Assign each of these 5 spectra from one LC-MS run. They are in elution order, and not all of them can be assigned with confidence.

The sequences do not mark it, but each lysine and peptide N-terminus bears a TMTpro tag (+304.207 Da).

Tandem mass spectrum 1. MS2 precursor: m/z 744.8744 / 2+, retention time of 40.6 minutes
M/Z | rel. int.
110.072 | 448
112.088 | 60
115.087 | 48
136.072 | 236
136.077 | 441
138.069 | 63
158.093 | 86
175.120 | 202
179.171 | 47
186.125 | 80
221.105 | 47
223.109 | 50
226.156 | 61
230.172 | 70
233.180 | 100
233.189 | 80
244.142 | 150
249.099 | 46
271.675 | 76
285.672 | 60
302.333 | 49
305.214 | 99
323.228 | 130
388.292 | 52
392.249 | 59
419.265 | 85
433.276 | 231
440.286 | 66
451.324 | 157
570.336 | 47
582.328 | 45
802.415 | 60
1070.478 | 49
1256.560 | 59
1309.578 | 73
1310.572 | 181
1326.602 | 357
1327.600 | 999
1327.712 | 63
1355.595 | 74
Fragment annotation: -
Best match: unidentified

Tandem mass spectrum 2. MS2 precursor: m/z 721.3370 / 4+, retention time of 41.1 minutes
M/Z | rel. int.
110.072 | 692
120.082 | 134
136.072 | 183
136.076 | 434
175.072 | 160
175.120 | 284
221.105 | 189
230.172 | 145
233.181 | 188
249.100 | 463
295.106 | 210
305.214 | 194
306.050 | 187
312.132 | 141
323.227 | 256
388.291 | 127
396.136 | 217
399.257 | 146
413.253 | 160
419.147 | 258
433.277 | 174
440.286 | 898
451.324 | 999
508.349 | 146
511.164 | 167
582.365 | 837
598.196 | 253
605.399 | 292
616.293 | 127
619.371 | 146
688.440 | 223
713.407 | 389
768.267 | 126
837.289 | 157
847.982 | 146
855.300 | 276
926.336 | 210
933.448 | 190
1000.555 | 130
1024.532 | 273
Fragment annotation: -
Best match: no confident match

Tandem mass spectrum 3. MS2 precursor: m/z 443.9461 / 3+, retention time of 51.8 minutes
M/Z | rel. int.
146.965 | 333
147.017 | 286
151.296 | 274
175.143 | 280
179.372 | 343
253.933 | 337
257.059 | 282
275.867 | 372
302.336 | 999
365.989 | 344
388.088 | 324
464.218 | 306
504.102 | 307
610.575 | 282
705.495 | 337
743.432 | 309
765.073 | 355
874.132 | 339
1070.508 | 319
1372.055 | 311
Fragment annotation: -
Best match: no reliable match

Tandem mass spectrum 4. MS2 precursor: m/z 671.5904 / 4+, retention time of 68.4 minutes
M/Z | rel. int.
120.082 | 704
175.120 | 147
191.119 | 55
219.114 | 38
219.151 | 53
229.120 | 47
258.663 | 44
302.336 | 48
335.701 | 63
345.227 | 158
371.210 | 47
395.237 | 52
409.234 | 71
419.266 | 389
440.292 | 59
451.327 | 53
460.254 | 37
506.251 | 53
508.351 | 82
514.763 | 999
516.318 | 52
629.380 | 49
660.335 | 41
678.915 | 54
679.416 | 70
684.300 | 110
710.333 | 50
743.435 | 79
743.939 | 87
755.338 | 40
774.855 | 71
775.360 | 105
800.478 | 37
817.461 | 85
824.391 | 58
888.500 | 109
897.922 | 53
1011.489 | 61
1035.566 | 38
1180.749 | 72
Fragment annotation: -
Best match: not identified

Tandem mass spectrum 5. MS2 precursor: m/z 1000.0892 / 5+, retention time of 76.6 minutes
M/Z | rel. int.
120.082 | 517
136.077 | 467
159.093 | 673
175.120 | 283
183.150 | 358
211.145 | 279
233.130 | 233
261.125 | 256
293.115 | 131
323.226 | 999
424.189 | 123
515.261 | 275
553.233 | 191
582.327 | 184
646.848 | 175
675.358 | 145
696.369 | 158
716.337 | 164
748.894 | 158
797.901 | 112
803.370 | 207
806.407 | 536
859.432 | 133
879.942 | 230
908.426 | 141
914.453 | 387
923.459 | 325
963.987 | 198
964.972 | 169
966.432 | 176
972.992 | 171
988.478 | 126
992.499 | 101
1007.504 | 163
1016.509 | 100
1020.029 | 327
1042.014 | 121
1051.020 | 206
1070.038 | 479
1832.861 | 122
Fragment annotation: -
Best match: unassigned

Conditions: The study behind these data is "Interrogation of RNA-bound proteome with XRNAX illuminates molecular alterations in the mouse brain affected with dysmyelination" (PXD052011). Sample origin: Mus musculus. Trizol phase separation; XRNAX interphase extraction after 254 nm UV crosslinking, silica purification, RNase A; trypsin digestion, on-column TMT labelling, high-pH fractionation; nano-LC PepMap C18, Q Exactive HF-X, HCD, data-dependent acquisition. Experimental condition: material: whole brain. Digestion protease: trypsin. Measured on Q Exactive HF-X (HCD).